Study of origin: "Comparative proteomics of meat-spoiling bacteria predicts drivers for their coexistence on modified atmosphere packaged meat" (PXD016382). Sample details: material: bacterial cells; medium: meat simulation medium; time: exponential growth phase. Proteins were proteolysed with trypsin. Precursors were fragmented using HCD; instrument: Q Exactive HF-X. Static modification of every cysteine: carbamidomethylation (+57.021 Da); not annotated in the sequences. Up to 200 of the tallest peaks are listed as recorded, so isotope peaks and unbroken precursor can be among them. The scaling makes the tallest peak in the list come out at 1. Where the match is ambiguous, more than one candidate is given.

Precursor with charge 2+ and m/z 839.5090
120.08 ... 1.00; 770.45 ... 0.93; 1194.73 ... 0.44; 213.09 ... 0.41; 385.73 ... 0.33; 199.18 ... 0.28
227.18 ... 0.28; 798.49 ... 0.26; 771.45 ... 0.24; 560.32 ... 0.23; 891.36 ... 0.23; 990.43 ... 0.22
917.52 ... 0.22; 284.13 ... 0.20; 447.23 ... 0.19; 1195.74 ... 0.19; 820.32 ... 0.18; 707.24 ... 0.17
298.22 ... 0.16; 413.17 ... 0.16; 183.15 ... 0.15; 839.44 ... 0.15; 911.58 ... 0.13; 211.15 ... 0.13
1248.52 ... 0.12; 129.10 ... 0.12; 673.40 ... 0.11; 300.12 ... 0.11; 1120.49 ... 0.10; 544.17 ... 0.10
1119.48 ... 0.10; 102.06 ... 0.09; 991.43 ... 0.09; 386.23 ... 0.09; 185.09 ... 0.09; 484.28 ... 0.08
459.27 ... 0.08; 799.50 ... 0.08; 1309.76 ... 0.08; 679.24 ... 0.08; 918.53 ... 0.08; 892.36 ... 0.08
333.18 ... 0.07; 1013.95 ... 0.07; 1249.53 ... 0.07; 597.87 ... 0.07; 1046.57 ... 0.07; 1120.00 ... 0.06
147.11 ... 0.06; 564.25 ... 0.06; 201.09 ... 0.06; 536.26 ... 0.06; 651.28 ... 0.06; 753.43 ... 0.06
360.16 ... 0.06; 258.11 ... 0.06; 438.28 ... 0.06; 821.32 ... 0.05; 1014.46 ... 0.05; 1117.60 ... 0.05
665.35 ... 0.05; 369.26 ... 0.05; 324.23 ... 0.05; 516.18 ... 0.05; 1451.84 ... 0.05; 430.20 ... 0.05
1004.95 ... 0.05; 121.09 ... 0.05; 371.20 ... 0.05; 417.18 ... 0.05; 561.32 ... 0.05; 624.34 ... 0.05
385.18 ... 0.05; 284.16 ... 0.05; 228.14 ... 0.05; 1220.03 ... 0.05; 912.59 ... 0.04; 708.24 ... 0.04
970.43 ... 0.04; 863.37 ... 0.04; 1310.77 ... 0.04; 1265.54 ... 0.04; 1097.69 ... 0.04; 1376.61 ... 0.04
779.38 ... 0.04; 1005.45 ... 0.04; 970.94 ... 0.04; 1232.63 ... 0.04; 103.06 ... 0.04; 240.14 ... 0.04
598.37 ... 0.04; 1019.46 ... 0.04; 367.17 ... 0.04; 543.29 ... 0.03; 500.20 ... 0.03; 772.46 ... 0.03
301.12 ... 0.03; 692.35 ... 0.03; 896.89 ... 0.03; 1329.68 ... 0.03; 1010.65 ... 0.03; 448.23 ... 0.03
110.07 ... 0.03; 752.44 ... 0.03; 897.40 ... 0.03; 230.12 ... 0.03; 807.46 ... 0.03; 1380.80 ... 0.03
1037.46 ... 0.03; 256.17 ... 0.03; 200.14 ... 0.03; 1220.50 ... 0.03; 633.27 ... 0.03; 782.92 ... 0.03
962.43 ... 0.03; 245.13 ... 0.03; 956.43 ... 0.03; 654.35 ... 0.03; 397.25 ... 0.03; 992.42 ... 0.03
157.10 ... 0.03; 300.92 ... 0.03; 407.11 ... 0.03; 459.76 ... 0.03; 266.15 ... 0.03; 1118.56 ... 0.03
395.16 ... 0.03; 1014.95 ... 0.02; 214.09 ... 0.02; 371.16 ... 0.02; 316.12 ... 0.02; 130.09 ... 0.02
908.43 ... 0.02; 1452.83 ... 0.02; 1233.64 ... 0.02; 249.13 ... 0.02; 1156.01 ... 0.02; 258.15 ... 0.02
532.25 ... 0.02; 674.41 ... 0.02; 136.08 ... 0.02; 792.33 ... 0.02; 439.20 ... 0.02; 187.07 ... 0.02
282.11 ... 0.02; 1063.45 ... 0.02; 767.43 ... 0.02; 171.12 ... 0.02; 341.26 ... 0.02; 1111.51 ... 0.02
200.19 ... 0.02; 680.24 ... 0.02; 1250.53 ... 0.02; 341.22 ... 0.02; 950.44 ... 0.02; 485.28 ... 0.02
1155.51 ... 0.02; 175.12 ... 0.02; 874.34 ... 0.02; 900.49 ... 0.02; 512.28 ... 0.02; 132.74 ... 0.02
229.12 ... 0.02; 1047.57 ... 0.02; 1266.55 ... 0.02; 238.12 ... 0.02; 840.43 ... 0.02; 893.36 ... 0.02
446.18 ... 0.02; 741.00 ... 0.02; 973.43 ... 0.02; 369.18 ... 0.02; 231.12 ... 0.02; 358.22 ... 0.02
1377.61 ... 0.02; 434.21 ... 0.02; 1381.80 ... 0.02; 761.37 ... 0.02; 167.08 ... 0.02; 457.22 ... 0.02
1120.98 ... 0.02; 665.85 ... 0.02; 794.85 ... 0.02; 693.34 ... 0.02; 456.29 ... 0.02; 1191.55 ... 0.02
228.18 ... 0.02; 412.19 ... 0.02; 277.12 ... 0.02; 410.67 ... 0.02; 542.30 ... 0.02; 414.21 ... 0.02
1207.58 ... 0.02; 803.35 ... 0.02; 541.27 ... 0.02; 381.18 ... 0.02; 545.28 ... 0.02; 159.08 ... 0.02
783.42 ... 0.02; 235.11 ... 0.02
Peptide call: IIAADPSVLPLNTVVR 0.99
Modified residues: none
Calculated mass: 1676.9825 Da
Mass error: +12.5 ppm
Bonds covered: 9 of 15
Protein match: 3D domain-containing protein (RAK27_03570, A0AAW9JQH2)
Residues: 181-196
Taxon: Carnobacterium maltaromaticum
Precursor neutral mass: 1677.003 Da
Stretches of unproven order: P10-V15
Ions assigned:
mz,ion
175.12,y1
199.18,a2
200.19,a2 13C
227.18,b2
228.18,b2 13C
298.22,b3
341.26,a4
369.26,b4
456.29,y8++
484.28,b5
597.87,y11++
598.37,y11++ 13C
798.49,y7
799.50,y7 13C
911.58,y8
912.59,y8 13C
1010.65,y9
1097.69,y10
1194.73,y11
1195.74,y11 13C
1309.76,y12
1310.77,y12 13C
1380.80,y13
1381.80,y13 13C
1451.84,y14
1452.83,y14 13C